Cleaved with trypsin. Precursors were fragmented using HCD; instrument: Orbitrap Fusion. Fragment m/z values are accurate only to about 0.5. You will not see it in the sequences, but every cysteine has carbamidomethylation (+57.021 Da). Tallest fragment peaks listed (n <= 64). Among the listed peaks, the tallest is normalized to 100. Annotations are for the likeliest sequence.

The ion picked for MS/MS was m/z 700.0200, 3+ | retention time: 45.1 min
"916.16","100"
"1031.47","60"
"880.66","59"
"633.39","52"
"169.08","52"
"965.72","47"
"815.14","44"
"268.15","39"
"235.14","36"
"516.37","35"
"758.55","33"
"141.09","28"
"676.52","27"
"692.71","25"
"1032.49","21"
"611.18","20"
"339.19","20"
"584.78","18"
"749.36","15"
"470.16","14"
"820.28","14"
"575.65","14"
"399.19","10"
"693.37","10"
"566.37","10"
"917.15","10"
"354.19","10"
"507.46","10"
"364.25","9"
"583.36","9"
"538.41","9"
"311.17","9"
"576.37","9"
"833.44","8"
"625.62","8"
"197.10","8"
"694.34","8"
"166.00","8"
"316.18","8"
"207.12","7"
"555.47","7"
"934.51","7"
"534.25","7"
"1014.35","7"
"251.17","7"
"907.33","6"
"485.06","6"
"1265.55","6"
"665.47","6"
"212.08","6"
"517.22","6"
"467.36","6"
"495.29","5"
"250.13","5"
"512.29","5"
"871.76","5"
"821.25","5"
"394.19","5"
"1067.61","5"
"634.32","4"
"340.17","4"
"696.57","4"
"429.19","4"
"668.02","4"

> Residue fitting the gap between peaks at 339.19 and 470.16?
The separation is 130.97, consistent with methionine (M) at residue mass 131.04.

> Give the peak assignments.
749.36: y7
820.28: y8 +A
934.51: y9 +N
1031.47: y10 +P
516.37: y10(2+)
584.78: y11(2+) +H
1265.55: y12 +P
633.39: y12(2+)
758.55: y14(2+) +LH
815.14: y15(2+) +I
880.66: y16(2+) +M
916.16: y17(2+) +A
611.18: y17(3+)
965.72: y18(2+) +V
676.52: y19(3+) +P
169.08: b2 +AP
268.15: b3 +V
339.19: b4 +A
470.16: b5 +M
583.36: b6 +I
833.44: b8 +LH
1067.61: b10 +PH
507.46: y10-18(2+)
575.65: y11-18(2+)
692.71: y13-18(2+)
250.13: b3-18
141.09: a2
311.17: a4
821.25: y8 isotope
1032.49: y10 isotope

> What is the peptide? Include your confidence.
APVAMILHPHPNAGGTMNNR
Match confidence: 0.99
Other contenders: n/a

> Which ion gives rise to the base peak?
That peak, m/z 916.16, is y17(2+): the last 17 residues (AMILHPHPNAGGTMNNR), charge 2+.

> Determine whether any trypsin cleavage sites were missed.
Missed cleavages: none.

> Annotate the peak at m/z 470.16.
That's b5 at m/z 470.16, in other words the first 5 residues (APVAM), charge 1+.

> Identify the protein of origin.
Alpha/beta hydrolase (HKX05_01415, A0A147I027, Sphingomonas sanguinis), residues 25 to 44; it is shared, with other genes numbering 3.